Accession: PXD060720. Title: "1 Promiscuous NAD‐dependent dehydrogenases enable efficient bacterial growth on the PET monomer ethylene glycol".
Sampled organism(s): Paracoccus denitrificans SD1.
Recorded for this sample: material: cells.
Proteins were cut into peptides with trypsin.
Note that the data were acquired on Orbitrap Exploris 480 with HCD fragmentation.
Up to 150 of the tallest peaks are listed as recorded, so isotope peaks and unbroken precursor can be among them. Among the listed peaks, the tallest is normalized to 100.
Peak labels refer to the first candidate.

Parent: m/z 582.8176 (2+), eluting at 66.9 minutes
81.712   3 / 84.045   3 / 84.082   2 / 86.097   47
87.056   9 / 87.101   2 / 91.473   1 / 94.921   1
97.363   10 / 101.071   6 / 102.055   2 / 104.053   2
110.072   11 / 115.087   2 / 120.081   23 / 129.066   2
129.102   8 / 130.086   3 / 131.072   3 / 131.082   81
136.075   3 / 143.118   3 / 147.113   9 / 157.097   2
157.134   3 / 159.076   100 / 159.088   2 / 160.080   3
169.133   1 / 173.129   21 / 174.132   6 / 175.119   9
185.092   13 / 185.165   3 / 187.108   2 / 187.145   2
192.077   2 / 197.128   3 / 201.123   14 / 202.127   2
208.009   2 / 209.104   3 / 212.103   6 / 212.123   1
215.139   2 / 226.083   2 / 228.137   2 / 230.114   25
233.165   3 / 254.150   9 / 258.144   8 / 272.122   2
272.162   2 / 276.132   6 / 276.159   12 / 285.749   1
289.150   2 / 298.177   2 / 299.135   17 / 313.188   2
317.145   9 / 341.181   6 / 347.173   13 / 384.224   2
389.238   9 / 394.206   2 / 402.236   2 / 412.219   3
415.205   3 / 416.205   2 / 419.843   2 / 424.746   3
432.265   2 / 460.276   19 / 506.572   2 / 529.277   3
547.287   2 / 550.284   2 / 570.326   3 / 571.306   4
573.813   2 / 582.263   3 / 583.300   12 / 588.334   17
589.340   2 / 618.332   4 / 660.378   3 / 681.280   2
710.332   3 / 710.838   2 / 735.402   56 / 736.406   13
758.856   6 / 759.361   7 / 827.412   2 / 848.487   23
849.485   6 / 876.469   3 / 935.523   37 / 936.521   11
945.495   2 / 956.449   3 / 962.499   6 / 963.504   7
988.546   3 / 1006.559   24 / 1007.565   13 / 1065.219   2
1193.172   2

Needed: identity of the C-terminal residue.
K, lysine.

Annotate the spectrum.
84.045,immonium E-H2O
84.082,immonium K-NH3
86.097,immonium L/I
87.101,immonium L/I isotope
101.071,immonium Q
102.055,immonium E
120.081,immonium F
129.102,y1-H2O
130.086,y1-NH3
131.082,a2
147.113,y1
159.076,b2
160.080,b2 isotope
173.129,int(SL-CO)
174.132,int(SL-CO) isotope
201.123,int(SL)
202.127,int(SL) isotope
212.103,b3-H2O
230.114,b3
254.150,int(ASL-H2O)
258.144,y2-H2O
272.162,int(ASL)
276.132,int(FQ)
276.159,y2
289.150,a4
299.135,b4-H2O
313.188,int(QAI)
317.145,b4
347.173,int(FQA)
389.238,y3
412.219,b5-H2O
424.746,y7++
460.276,y4
570.326,y5-H2O
571.306,y5-NH3
573.813,prec-H2O++
588.334,y5
589.340,y5 isotope
735.402,y6
736.406,y6 isotope
759.361,b8-NH3
848.487,y7
849.485,y7 isotope
935.523,y8
936.521,y8 isotope
988.546,y9-H2O
1006.559,y9
1007.565,y9 isotope

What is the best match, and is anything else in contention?
SAASLFQAIEK
Est. probability: 99%